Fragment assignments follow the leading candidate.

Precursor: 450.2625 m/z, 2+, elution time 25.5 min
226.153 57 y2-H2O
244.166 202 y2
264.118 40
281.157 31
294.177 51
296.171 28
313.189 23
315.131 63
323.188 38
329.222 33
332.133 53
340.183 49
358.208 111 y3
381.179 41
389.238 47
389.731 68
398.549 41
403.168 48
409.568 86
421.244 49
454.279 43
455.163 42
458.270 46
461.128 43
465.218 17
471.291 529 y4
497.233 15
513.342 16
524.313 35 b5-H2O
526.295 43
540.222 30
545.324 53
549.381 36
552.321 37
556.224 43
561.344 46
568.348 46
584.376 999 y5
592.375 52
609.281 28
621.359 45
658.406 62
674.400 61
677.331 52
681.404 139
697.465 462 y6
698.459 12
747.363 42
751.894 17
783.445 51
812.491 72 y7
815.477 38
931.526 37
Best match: SDIILNPK, high
Mods: none; Calculated mass: 898.5124 Da; Mass error: -2.1 ppm; From protein: Candidate alpha-glycosyltransferase Glycosyltransferase family 4 (Fjoh_0340, A5FN35); Residues whose order the peaks leave open: P7-K8

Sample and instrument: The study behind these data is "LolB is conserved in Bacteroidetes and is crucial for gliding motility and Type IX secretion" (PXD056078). Sample organism: Flavobacterium johnsoniae. Membranes pelleted by ultracentrifugation, inner membrane solubilized with N-lauroylsarcosine; FASP trypsin digestion; nanoElute2 60 min gradient, C18 25 cm column; timsTOF Pro PASEF; PEAKS label-free quantification. Peptides were produced with trypsin as the protease. The measurements were made on timsTOF Pro.